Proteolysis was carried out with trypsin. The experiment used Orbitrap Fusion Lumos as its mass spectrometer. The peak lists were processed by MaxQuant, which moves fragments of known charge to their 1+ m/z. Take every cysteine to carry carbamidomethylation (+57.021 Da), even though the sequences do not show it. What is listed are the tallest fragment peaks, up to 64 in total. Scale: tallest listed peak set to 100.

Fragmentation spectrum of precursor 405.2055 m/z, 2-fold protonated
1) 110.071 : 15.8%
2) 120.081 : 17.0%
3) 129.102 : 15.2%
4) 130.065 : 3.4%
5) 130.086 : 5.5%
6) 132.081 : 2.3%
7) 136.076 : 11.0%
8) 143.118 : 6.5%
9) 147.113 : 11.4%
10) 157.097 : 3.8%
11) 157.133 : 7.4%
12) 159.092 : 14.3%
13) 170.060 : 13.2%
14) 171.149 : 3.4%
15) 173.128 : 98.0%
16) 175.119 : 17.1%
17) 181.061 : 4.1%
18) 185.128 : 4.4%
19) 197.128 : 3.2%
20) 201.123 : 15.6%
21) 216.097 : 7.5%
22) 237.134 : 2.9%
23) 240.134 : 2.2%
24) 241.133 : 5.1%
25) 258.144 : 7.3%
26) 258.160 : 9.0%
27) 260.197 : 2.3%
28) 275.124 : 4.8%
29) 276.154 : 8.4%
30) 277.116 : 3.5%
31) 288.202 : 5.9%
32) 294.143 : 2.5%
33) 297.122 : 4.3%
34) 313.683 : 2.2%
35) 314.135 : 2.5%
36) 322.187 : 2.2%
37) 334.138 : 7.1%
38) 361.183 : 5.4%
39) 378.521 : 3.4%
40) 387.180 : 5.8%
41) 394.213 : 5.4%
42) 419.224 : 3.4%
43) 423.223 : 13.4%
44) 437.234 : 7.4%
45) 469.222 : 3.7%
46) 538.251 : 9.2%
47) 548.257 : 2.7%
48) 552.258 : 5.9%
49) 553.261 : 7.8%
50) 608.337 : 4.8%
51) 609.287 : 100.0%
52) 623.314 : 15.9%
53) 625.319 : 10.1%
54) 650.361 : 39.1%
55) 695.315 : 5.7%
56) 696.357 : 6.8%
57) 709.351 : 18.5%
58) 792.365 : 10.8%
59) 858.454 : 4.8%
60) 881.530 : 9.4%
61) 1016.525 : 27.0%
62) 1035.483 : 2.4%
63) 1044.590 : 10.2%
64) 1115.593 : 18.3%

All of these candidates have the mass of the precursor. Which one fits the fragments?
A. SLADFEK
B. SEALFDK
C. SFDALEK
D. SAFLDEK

Answer A: SLADFEK.

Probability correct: 0.99
Peak labels: 120.081 imm. F, 129.102 y1-H2O, 130.086 y1-NH3, 147.113 y1, 157.133 int. LA-CO, 173.128 a2, 185.128 int. LA, 201.123 b2, 258.144 y2-H2O, 276.154 y2, 277.116 int. FE, 334.138 int. ADF, 423.223 y3, 538.251 y4, 609.287 y5